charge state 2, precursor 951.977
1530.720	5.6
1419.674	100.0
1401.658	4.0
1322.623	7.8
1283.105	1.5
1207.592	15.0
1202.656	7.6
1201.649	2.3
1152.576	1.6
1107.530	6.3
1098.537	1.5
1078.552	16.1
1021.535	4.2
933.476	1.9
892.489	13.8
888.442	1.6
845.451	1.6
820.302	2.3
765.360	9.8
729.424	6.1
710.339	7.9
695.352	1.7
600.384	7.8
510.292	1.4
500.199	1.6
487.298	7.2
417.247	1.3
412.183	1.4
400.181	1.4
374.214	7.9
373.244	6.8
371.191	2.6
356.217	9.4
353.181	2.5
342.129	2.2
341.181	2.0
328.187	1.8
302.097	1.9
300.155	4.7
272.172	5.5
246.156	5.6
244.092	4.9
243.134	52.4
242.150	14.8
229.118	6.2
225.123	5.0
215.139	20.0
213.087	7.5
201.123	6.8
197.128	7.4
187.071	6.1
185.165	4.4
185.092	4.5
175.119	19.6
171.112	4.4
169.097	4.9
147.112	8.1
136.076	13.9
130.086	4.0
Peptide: LELQPDEGEYEIIQAR
Match probability: 99%
Molecular formula: C83H131N21O30 | Calculated mass: 1901.9371 Da | Bonds covered: 14 of 15 | Residues whose order the peaks leave open: L1-E2
Labelled peaks: y1 (175.119) | y2 (246.156) | y3 (374.214) | y4 (487.298) | y5 (600.384) | y6 (729.424) | y7 (892.489) | y8 (1021.535) | y9 (1078.552) | y10 (1207.592) | y11 (1322.623) | y12 (1419.674) | y12^2 (710.339) | b2 (243.134) | b3 (356.217) | y12-H2O (1401.658) | y13-H2O^2 (765.360) | b2-H2O (225.123) | a2 (215.139) | int(PD-CO) (185.092) | int(EG) (187.071) | int(PD) (213.087) | int(LQ) (242.150) | int(DEG) (302.097) | int(PDE) (342.129) | int(ELQ-H2O) (353.181) | int(ELQ) (371.191) | immonium Y (136.076)

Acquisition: Proteolysis was carried out with trypsin. The data come from Q Exactive.